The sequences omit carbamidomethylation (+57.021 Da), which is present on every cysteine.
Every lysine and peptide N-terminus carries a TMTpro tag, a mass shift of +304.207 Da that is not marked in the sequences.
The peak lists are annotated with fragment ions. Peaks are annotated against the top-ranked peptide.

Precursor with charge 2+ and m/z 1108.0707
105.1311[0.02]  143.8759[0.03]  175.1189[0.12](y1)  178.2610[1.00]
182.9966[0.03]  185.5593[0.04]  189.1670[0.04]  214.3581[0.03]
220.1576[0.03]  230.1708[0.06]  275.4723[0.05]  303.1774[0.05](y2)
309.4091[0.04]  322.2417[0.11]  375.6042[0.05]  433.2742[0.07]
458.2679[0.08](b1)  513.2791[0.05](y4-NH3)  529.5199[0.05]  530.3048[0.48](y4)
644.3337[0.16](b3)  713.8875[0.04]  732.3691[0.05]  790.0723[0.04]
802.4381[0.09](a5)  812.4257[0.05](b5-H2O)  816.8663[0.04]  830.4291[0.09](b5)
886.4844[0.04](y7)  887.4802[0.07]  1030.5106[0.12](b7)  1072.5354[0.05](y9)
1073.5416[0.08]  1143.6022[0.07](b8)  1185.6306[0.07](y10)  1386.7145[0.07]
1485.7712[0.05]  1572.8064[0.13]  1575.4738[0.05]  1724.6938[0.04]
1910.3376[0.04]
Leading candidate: H[Oxidation]ADSVAELGEQIDNLQR
Estimated confidence: probable, 90%
Also possible: nothing close
PTMs: oxidation on H1; Molecular formula: C86[13C]7H152N26[15N]2O34; Calculated mass: 2214.1201 Da; Cleavages seen: 9 of 16; Residues whose order the peaks leave open: A2-D3, S4-V5, A6-E7, G9-E10, Q11-D13, N14-L15

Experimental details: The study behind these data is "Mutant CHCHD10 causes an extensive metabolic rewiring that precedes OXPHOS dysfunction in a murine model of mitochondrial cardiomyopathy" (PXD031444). Sample origin: Mus musculus. Recorded for this sample: material: heart. Enzyme used for proteolysis: trypsin. Precursors were fragmented using HCD; instrument: Orbitrap Fusion Lumos.